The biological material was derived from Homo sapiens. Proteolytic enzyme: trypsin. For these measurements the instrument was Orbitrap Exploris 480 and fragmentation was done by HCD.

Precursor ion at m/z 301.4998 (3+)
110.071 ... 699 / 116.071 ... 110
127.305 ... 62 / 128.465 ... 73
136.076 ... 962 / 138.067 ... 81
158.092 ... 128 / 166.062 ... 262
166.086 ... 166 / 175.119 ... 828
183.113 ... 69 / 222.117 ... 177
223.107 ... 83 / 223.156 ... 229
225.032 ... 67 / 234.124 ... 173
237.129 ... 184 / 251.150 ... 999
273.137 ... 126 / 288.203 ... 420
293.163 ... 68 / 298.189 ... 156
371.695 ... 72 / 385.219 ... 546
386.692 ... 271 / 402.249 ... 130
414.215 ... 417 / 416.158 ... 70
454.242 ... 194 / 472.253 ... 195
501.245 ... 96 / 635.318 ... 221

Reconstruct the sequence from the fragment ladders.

A neutral mass of 901.478 Da follows from the precursor at m/z 301.4998 with charge 3+.

From the C-terminus, the y series, with water plus one proton (19.018) as its origin:
y1 175.119: +156.101 = R
y2 288.203: +113.084 = L/I
y3 402.249: +114.046 = N
Beyond the last y ion, up to the whole peptide (MH+): 500.24 = a gap, not read here

The b-ion series, read from the N-terminus, with a start of 1.007 (one proton):
b2 251.150: +250.143 = perhaps H + L/I (order unknown)
b3 414.215: +163.065 = Y
b4 501.245: +87.030 = S
Whole peptide (MH+, less water) minus the last b ion: 383.23 = a gap, not read here

So far the sequence reads {250.143}YSNLR, with masses in place of the unread parts. Mass does not tell L from I, so L stands for either.

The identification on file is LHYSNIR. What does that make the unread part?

250.143 = LH (calculated 250.143)
Its calculated mass is 901.477 Da, and the precursor gives 901.478.

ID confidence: 0.98
Ions assigned: 110.071 is immonium H, 136.076 is immonium Y, 158.092 is y1-NH3, 175.119 is y1, 223.156 is a2, 251.150 is b2, 288.203 is y2, 385.219 is y3-NH3, 386.692 is y6-NH3²⁺, 402.249 is y3, 414.215 is b3, 472.253 is y4-NH3, 501.245 is b4, 635.318 is y5-NH3